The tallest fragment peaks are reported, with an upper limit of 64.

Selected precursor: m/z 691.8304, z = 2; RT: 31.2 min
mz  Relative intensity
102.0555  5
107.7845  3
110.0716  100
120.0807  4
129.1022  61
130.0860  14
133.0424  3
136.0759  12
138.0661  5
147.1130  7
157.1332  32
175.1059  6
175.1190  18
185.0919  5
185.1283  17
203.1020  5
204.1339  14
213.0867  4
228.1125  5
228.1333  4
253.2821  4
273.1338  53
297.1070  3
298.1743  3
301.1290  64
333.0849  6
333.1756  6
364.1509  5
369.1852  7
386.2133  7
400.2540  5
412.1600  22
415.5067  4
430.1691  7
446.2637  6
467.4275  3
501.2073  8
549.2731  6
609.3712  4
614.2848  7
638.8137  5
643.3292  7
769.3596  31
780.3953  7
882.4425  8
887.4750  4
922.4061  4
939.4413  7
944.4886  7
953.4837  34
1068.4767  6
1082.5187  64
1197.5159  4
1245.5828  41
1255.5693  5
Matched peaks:
- y1, 175.1190
- y3, 386.2133
- y4, 549.2731
- y6, 769.3596
- y7, 882.4425
- y8, 953.4837
- y9, 1082.5187
- y10, 1245.5828
- b2, 301.1290
- b3, 430.1691
- b4, 501.2073
- b5, 614.2848
- y3-NH3, 369.1852
- b3-H2O, 412.1600
- a2, 273.1338
- AL-CO internal, 157.1332
- AL internal, 185.1283
- YEA internal, 364.1509
- Imm-E, 102.0555
- Imm-H, 110.0716
- Imm-Y, 136.0759
Rank 1: HYEALGYYPNR, probability 0.99
Chemical formula: C64H87N17O18 | Monoisotopic mass: 1381.6415 Da | Cleavages seen: 8 of 10 | From protein: NADH-ubiquinone reductase complex 1 MLRQ subunit (TGGT1_306670, S7VQY2) | Location: 202-212 | Species: Toxoplasma gondii | Neutral mass: 1381.646 Da | Order taken from the database: G6-Y7, P9-N10

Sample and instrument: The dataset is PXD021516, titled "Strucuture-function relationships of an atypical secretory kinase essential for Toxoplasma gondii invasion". The sample comes from Toxoplasma gondii GT1. Toxoplasma gondii tachyzoites with the rhoptry kinase RON13 knocked down were compared with parental parasites. RON4 was immunoprecipitated and analysed by mass spectrometry to study the RON complex. The study aims to show how RON13 affects phosphorylation and invasion. RON4 immunoprecipitate run into SDS-PAGE gel, in-gel trypsin digestion, nanoLC (Easy nLC 1000, C18) on Q Exactive Plus Orbitrap. The digest was prepared with trypsin. The measurements were made on Q Exactive Plus.